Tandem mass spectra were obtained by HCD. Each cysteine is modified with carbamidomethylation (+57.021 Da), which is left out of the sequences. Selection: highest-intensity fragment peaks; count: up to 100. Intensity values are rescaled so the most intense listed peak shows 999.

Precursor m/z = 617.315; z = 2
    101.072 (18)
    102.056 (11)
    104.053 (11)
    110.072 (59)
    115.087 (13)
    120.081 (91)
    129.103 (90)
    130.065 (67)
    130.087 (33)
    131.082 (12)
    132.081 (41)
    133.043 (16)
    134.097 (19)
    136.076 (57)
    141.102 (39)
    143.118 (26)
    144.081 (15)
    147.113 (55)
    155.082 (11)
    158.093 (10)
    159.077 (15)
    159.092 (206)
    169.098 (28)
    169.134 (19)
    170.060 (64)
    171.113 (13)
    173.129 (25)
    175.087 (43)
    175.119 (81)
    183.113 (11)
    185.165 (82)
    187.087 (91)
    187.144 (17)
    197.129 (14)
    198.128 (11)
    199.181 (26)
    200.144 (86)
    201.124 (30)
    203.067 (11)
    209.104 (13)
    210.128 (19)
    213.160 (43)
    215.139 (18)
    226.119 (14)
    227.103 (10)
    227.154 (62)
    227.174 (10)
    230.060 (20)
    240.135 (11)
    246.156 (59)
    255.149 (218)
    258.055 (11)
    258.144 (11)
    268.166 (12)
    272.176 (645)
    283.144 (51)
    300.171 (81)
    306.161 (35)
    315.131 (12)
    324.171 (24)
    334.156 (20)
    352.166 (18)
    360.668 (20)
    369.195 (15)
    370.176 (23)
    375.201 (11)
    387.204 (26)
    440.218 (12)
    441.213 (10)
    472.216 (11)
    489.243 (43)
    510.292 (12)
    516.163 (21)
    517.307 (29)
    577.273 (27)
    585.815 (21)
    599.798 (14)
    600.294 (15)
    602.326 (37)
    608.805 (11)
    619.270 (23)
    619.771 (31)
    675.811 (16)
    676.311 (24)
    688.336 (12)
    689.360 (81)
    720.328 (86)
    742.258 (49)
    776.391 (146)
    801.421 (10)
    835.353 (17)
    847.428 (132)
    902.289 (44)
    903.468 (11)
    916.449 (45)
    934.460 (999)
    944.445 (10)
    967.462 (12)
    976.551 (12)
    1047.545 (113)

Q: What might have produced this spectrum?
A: WISASSINEAR
Assignment confidence: 99%
Competing matches: none

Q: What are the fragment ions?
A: imm(E) at 102.06; internal SA-CO at 131.08; y(1)-NH3+ at 158.09; internal SA at 159.08; imm(W) at 159.09; internal IS-CO at 173.13; y(1)+ at 175.12; internal IS-H2O at 183.11; internal IS at 201.12; y(2)+ at 246.16; a(2)+ at 272.18; b(2)+ at 300.17; internal NEA at 315.13; b(3)-H2O+ at 369.20; y(3)+ at 375.20; b(3)+ at 387.20; y(4)-NH3+ at 472.22; y(4)+ at 489.24; y(5)+ at 602.33; parent-NH3++ at 608.81; y(6)+ at 689.36; y(7)+ at 776.39; y(8)+ at 847.43; y(9)-H2O+ at 916.45; y(9)+ at 934.46; y(10)+ at 1047.55